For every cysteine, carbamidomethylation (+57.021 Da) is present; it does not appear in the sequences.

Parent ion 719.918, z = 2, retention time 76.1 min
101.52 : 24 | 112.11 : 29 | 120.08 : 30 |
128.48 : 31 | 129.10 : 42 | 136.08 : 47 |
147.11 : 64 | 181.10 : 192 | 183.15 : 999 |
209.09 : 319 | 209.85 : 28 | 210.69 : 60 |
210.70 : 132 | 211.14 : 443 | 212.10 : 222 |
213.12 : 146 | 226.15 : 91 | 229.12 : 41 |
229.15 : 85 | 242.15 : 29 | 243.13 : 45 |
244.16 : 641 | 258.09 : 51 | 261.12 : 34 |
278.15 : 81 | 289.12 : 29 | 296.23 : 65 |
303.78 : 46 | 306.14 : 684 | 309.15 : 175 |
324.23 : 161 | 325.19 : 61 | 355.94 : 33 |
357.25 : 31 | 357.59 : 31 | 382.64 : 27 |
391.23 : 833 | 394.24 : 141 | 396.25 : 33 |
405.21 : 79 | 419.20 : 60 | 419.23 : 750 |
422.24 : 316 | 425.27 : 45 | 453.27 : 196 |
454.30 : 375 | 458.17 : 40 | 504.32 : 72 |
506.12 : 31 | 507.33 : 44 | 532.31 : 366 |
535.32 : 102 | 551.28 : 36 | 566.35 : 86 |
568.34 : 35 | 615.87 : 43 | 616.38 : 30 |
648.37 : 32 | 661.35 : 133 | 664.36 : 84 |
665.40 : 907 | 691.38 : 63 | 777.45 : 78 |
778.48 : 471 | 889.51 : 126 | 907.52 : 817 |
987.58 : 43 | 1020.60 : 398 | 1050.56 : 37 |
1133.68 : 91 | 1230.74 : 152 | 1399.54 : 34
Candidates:
1. [Gln->pyro-Glu]-QPPLLELPNPLPK (0.99)
Monoisotopic mass: 1437.8232 Da | Share of listed intensity explained: 84% | Bond coverage: 11 of 12 | Precursor neutral mass: 1437.821 Da
Identified fragments: y1-H2O 129.10; y1 147.11; a2 181.10; int. PL-CO 183.15; b2 209.09; int. PL 211.14; int. PN 212.10; y2-H2O 226.15; int. LE 243.13; y2 244.16; a3 278.15; b3-NH3 289.12; b3 306.14; int. PNP 309.15; int. PLL 324.23; int. LPN 325.19; y3 357.25; a4 391.23; b4 419.23; int. LPNP 422.24; int. PLLE 453.27; y4 454.30; a5 504.32; b5 532.31; int. PLLEL 566.35; y5 568.34; y11(2+) 615.87; y6-NH3 648.37; b6 661.35; y6 665.40; y7 778.48; y8-H2O 889.51; y8 907.52; y9 1020.60; y10 1133.68; y11 1230.74

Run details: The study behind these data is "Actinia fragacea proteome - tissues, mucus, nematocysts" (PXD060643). Taxon: Actinia fragacea. The sample: extract: SDT buffer protein extract, trypsin digest. Proteolytic enzyme: trypsin. Acquisition details: instrument Q Exactive HF, fragmentation HCD.